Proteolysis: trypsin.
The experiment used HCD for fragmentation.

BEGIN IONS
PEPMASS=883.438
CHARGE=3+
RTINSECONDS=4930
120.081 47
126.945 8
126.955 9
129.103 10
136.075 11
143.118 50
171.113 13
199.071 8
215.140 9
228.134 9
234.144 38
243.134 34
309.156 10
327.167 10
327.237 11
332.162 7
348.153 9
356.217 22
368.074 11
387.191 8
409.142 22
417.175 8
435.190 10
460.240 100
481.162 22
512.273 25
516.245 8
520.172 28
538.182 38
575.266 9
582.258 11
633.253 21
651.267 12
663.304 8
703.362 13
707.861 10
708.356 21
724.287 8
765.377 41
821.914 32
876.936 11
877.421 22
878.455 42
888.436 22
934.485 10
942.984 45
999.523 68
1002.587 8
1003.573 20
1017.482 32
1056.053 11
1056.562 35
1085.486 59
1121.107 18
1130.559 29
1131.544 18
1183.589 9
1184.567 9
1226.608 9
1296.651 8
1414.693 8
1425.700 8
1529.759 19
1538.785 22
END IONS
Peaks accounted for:
234.144  y2 +SK
460.240  y4 +PE
575.266  y5 +D
703.362  y6 +K
888.436  y8 +NA
1017.482  y9 +E
1130.559  y10 +I
1414.693  y13 +GNL
707.861  y13^2
1529.759  y14 +D
765.377  y14^2
821.914  y15^2 +L
878.455  y16^2 +L
942.984  y17^2 +E
999.523  y18^2 +L
1056.053  y19^2 +I
171.113  b2 +GI
409.142  b4 +C[Trioxidation]S
538.182  b5 +E
651.267  b6 +I
129.103  y1-H2O
1226.608  y11-NH3
934.485  y17-NH3^2
520.172  b5-H2O
633.253  b6-H2O
143.118  a2
877.421  precursor-H2O^3
215.140  int EI-CO
228.134  int NL
243.134  int EI
356.217  int EIL
368.074  int C[Trioxidation]SE
481.162  int IC[Trioxidation]SE
Call: GIC[Trioxidation]SEILELLDGNLIENAKDPESK (prob. 85%)
Chemical formula: C111H186N28O44S; Monoisotopic mass: 2647.2898 Da; Matched intensity: 65%; Backbone bonds with an ion: 16 of 23; Observed mass: 2647.292 Da; Order taken from the database: G1-I2, C3-S4, G12-L14, N17-A18, P21-E22, S23-K24